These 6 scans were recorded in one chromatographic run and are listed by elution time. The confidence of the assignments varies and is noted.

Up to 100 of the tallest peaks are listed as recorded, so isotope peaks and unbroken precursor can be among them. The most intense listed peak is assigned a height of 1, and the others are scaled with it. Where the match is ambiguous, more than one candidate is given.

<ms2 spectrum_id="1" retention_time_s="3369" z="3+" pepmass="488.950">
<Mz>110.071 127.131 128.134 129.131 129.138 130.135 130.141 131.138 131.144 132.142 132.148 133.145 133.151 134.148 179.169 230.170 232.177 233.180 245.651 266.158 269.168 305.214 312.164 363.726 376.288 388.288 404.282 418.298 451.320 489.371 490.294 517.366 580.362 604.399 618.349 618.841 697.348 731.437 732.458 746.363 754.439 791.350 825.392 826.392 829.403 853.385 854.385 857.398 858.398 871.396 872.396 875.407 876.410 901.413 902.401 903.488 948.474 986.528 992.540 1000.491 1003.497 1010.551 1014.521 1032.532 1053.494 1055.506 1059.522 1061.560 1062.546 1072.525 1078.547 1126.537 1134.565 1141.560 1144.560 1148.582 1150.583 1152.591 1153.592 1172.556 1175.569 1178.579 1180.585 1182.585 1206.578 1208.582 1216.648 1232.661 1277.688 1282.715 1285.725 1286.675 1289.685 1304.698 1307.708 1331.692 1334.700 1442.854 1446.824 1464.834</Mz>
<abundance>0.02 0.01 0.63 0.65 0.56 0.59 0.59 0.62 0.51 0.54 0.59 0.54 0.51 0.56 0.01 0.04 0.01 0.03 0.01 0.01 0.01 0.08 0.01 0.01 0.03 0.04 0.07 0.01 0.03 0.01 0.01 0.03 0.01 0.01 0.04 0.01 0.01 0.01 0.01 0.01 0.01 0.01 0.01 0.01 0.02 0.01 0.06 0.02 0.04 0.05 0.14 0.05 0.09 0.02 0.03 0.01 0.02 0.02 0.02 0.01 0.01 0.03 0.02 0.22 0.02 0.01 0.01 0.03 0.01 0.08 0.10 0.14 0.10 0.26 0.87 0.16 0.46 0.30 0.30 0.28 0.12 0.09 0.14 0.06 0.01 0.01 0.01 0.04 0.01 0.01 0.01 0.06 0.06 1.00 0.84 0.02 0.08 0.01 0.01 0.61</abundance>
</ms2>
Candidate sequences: no peptide assigned

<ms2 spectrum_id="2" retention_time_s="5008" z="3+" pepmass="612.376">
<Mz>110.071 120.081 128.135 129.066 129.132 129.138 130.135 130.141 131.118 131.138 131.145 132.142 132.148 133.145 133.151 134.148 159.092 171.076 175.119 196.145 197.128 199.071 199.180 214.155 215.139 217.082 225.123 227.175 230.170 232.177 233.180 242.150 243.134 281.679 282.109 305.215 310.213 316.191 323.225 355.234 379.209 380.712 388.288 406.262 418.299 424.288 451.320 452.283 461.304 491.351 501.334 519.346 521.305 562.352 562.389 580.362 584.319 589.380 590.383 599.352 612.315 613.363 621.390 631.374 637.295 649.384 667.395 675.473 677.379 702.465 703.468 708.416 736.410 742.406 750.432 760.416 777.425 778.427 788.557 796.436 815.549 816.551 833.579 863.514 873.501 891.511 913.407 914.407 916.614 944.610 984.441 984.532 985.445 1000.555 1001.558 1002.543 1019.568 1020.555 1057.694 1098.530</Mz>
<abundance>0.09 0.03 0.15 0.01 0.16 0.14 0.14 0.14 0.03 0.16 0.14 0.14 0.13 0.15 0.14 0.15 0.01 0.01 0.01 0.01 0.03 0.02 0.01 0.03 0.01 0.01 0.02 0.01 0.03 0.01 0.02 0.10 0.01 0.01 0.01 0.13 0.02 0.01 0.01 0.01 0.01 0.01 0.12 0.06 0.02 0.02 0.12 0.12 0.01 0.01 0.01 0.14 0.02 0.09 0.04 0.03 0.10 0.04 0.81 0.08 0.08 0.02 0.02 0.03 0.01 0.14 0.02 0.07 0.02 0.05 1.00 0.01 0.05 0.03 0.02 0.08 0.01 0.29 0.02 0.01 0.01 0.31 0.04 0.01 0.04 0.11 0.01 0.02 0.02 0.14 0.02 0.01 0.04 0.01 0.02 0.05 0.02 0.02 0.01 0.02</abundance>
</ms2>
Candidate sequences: unknown

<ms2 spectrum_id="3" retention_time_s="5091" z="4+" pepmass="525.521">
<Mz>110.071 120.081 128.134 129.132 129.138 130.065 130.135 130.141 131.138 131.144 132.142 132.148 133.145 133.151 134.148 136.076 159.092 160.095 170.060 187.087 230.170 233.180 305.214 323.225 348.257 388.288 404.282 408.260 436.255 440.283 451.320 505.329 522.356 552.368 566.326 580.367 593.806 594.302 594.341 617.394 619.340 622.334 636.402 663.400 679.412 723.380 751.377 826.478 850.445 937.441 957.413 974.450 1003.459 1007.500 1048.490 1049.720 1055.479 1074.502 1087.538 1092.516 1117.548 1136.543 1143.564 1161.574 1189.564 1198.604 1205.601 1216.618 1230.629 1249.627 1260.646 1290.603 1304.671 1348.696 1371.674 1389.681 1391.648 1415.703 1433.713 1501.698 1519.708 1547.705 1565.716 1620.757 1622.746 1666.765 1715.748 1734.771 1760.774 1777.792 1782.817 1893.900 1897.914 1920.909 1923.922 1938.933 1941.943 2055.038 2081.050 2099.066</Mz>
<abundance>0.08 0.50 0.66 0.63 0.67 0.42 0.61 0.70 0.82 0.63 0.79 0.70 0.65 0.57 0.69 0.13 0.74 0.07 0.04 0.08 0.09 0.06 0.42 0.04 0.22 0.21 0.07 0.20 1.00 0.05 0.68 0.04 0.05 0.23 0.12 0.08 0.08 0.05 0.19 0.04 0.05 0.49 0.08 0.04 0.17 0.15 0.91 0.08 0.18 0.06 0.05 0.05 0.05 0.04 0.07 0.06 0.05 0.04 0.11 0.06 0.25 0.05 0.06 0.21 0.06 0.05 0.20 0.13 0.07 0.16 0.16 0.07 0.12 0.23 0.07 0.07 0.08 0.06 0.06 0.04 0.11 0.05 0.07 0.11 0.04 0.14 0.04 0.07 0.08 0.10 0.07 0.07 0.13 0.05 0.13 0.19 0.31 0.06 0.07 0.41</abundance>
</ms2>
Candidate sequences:
- (+304.21)-MWEVLESTTQTK(+304.21) plus a calcium ion in place of two protons (+37.947 Da), site not determined, probability 0.90
Annotated peaks: 128.134 tag reporter | 129.132 tag reporter | 129.138 tag reporter | 130.135 tag reporter | 130.141 tag reporter | 131.138 tag reporter | 131.144 tag reporter | 132.142 tag reporter | 132.148 tag reporter | 133.145 tag reporter | 133.151 tag reporter | 134.148 tag reporter | 159.092 Imm-W | 160.095 Imm-W M+1 | 305.214 cleaved tag | 408.260 a1 | 436.255 b1 | 451.320 y1 | 552.368 y2 | 594.341 a2 | 622.334 b2 | 663.400 y3-NH3 | 723.380 a3 | 751.377 b3 | 850.445 b4 | 1136.543 y7 | 1249.627 y8 | 1348.696 y9 | 1519.708 a10 | 1547.705 b10 | 2099.066 precursor

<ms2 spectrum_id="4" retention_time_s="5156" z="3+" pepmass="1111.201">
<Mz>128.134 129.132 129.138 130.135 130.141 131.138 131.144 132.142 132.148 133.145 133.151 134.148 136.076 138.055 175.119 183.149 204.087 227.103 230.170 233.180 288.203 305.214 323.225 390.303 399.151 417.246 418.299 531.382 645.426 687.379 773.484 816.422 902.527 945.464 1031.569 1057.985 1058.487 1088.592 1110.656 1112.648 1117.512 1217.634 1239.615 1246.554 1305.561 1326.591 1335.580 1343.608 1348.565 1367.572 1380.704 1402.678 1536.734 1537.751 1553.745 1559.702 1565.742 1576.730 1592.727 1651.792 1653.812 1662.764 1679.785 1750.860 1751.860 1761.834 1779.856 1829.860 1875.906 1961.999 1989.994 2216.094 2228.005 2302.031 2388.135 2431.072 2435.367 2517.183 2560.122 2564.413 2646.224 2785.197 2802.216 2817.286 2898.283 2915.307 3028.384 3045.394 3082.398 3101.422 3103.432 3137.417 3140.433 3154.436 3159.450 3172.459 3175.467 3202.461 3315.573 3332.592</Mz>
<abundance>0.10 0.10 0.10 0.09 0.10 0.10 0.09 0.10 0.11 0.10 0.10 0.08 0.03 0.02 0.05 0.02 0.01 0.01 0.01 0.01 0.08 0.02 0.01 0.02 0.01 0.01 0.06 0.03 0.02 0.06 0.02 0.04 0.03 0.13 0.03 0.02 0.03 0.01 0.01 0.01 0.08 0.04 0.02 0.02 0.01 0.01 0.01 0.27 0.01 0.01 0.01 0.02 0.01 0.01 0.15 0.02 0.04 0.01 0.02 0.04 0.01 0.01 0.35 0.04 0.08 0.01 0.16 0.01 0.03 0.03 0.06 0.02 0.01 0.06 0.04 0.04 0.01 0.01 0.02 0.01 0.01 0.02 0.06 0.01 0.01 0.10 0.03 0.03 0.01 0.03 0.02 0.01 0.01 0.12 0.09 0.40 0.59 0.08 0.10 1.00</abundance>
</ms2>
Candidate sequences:
- (+304.21)-LLNQEEGEYYNVPIPEGDEEGNVELR with a sodium ion in place of a proton (+21.982 Da); the site is not settled, probability 0.90
Annotated peaks: 128.134 tag reporter | 129.132 tag reporter | 129.138 tag reporter | 130.135 tag reporter | 130.141 tag reporter | 131.138 tag reporter | 131.144 tag reporter | 132.142 tag reporter | 132.148 tag reporter | 133.145 tag reporter | 133.151 tag reporter | 134.148 tag reporter | 136.076 Imm-Y | 175.119 y1 | 288.203 y2 | 305.214 cleaved tag | 390.303 a1 | 399.151 int PEGD | 417.246 y3 | 418.299 b1 | 531.382 b2 | 645.426 b3 | 687.379 y6 | 773.484 b4 | 816.422 y7 | 902.527 b5 | 945.464 y8 | 1031.569 b6 | 1088.592 b7 | 1117.512 y10 | 1239.615 b8 | 1246.554 y11 | 1326.591 y12-NH3 | 1335.580 y23-NH3^2+ | 1343.608 y12 | 1402.678 b9 | 1537.751 a10 | 1553.745 y14 | 1565.742 b10 | 1651.792 a11 | 1662.764 b11-NH3 | 1679.785 b11 | 1761.834 b12-NH3 | 1875.906 b13 | 3140.433 b25-NH3

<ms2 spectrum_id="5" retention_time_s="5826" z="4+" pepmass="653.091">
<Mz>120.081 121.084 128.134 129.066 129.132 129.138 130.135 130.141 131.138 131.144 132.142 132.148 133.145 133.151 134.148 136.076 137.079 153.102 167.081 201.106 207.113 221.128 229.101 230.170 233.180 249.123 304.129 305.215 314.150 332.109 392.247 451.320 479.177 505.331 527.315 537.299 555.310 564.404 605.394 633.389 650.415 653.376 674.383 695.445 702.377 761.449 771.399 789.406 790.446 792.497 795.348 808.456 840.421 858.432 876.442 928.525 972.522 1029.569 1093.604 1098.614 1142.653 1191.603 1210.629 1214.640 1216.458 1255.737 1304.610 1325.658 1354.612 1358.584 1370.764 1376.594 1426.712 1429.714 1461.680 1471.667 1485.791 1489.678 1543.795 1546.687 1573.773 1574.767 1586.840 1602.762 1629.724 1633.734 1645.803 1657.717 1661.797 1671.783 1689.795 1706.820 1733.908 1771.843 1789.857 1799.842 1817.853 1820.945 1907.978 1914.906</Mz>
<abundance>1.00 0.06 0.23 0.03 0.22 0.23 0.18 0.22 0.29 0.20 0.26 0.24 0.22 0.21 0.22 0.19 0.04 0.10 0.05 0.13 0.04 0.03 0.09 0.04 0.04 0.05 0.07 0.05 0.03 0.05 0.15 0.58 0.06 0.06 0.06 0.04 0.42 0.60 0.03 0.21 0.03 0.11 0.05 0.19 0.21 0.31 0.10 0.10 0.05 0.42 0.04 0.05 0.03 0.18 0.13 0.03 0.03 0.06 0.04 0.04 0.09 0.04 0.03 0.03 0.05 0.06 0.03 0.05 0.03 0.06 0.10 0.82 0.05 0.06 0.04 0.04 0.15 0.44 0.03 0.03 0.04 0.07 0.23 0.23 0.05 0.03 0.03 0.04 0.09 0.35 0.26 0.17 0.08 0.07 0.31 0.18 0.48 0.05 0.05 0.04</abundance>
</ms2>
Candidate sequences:
- (+304.21)-SYFSSFTDDIISQPMLK(+304.21) + a sodium ion in place of a proton (+21.982 Da) (site open), probability 0.90
Annotated peaks: 120.081 Imm-F | 121.084 Imm-F M+1 | 128.134 tag reporter | 129.132 tag reporter | 129.138 tag reporter | 130.135 tag reporter | 130.141 tag reporter | 131.138 tag reporter | 131.144 tag reporter | 132.142 tag reporter | 132.148 tag reporter | 133.145 tag reporter | 133.151 tag reporter | 134.148 tag reporter | 136.076 Imm-Y | 137.079 Imm-Y M+1 | 201.106 int PM-CO | 221.128 int FT-CO | 229.101 int PM | 249.123 int FT | 305.215 cleaved tag | 392.247 b1 | 451.320 y1 | 527.315 a2 | 537.299 b2-H2O | 555.310 b2 | 564.404 y2 | 674.383 a3 | 695.445 y3 | 702.377 b3 | 771.399 b4-H2O | 789.406 b4 | 792.497 y4 | 858.432 b5-H2O | 876.442 b5 | 1358.584 b9-H2O | 1370.764 y9 | 1376.594 b9 | 1461.680 a10 | 1471.667 b10-H2O | 1485.791 y10 | 1489.678 b10 | 1574.767 a11 | 1586.840 y11 | 1602.762 b11 | 1661.797 a12 | 1671.783 b12-H2O | 1689.795 b12 | 1733.908 y12 | 1789.857 a13 | 1799.842 b13-H2O | 1817.853 b13 | 1820.945 y13 | 1907.978 y14 | 1914.906 b14

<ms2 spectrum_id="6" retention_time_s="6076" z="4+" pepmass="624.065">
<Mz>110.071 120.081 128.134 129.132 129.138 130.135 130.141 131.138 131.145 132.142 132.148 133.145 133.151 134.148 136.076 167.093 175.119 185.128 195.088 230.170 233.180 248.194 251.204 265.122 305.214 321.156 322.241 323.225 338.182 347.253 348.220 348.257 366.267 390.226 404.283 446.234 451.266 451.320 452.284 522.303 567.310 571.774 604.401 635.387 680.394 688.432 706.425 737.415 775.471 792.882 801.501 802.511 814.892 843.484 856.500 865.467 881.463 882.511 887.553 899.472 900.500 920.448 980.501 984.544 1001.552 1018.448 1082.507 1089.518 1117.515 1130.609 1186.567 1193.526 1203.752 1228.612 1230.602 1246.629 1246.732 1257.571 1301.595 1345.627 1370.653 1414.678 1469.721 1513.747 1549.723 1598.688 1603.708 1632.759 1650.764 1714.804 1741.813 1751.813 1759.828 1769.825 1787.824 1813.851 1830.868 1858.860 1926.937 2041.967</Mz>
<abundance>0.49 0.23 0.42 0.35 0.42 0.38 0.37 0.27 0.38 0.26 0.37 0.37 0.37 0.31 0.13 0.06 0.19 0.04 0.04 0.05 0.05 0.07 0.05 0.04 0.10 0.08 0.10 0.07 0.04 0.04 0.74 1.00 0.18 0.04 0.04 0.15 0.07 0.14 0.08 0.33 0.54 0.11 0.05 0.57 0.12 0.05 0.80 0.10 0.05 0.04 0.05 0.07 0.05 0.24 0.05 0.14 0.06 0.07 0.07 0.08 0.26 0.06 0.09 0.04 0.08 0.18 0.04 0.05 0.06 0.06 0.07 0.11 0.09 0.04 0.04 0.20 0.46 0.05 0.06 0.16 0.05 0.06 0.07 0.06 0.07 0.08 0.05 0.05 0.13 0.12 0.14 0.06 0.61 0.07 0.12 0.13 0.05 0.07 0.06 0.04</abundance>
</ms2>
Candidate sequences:
- (+304.21)-FDLGQDVIDFTGHALALYR with a calcium ion in place of two protons (+37.947 Da); the site is not settled, probability 0.90
Annotated peaks: 110.071 Imm-H | 120.081 Imm-F | 128.134 tag reporter | 129.132 tag reporter | 129.138 tag reporter | 130.135 tag reporter | 130.141 tag reporter | 131.138 tag reporter | 131.145 tag reporter | 132.142 tag reporter | 132.148 tag reporter | 133.145 tag reporter | 133.151 tag reporter | 134.148 tag reporter | 136.076 Imm-Y | 167.093 int GH-CO | 175.119 y1 | 185.128 int AL | 195.088 int GH | 305.214 cleaved tag | 321.156 y2-NH3 | 338.182 y2 | 451.266 y3 | 452.284 b1 | 522.303 y4 | 567.310 b2 | 635.387 y5 | 680.394 b3 | 706.425 y6 | 737.415 b4 | 814.892 y14^2+ | 843.484 y7 | 865.467 b5 | 900.500 y8 | 980.501 b6 | 1001.552 y9 | 1130.609 y10-H2O | 1301.595 y11 | 1345.627 b9 | 1414.678 y12 | 1513.747 y13 | 1632.759 b12-H2O | 1650.764 b12 | 1759.828 a13 | 1769.825 b13-H2O | 1787.824 b13 | 1813.851 y16 | 1830.868 a14 | 1858.860 b14 | 1926.937 y17 | 2041.967 y18

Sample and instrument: Sampled organism(s): Rattus norvegicus. Recorded for this sample: material: hippocampus; time: aged (70 weeks old at start); tmt mix: ethanol gavage and water gavage rats; fraction: 10. Digestion enzyme: trypsin. The spectra were recorded on Q Exactive HF.